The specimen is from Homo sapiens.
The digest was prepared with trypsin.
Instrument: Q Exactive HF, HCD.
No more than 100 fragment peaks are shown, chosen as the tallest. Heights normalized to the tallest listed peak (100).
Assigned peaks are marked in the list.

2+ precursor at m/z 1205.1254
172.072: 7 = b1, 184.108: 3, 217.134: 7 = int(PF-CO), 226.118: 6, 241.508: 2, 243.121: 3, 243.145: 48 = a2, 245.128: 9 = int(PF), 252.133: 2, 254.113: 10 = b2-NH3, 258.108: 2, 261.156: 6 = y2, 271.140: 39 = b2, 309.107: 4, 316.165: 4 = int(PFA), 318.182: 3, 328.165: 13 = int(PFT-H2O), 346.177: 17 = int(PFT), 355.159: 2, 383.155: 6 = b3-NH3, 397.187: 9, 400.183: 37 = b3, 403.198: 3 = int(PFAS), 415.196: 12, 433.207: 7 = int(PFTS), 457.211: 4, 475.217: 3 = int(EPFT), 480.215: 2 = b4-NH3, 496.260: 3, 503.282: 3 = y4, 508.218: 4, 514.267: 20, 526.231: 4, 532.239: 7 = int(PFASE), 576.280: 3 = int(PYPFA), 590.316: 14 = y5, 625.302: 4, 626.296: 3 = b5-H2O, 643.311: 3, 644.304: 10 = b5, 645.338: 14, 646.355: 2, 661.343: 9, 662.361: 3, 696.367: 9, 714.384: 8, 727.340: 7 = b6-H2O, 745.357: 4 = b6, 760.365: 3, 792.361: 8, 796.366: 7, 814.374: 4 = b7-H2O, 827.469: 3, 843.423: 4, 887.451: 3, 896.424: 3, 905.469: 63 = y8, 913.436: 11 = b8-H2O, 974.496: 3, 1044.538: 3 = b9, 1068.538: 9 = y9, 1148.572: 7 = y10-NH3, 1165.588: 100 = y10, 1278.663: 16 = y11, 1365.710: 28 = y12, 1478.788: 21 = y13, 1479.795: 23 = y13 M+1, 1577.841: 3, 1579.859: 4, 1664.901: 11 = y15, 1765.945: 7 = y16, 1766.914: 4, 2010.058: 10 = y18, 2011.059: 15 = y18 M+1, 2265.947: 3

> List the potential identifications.
[Carbamidomethyl]-NVEPFTSVLSLPYPFASEINK, good, 85%; alternatively something else, speculative, 15%

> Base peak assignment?
The m/z 1165.588 peak is y10, meaning the last 10 residues (PYPFASEINK), charge 1+.

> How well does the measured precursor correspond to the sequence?
By calculation the m/z is 1205.1205, which means an error of +4.1 ppm.

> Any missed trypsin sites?
Missed sites: 0.

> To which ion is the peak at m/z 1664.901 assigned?
m/z 1664.901: y15, the last 15 residues (SVLSLPYPFASEINK), charge 1+.